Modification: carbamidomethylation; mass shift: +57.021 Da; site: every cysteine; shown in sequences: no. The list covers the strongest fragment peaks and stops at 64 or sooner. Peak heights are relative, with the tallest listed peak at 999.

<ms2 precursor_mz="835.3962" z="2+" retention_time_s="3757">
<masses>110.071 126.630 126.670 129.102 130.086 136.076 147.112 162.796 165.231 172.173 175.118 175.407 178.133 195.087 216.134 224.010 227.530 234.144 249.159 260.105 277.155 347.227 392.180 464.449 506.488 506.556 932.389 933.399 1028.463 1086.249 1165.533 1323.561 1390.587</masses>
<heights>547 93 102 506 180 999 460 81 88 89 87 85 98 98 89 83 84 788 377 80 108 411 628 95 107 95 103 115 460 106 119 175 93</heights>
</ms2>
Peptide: LYDLHGDCSYVLSK
Confidence: confident, 99%
Modifications: only the fixed ones | Chemical formula: C74H112N18O24S | Mass error: -2.3 ppm | Protein match: Mucin-5B (MUC5B, Q9HC84) | Protein positions: 440-453 | Measured neutral mass: 1668.778 Da
Labelled peaks: [(136.076, "immonium Y"), (234.144, "y2"), (392.180, "b3"), (110.071, "immonium H"), (129.102, "y1-18"), (147.112, "y1"), (1028.463, "y9"), (347.227, "y3"), (249.159, "a2"), (130.086, "y1-17"), (1323.561, "b11"), (1165.533, "y10"), (277.155, "b2"), (195.087, "HG internal"), (216.134, "y2-18")]

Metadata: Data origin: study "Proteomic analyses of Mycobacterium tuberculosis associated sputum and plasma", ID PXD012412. Species listed for the study: Mycobacterium tuberculosis and Homo sapiens. Recorded for this sample: extract: FASP tryptic digest. Digestion enzyme: trypsin. Run on Q Exactive, fragmented with HCD.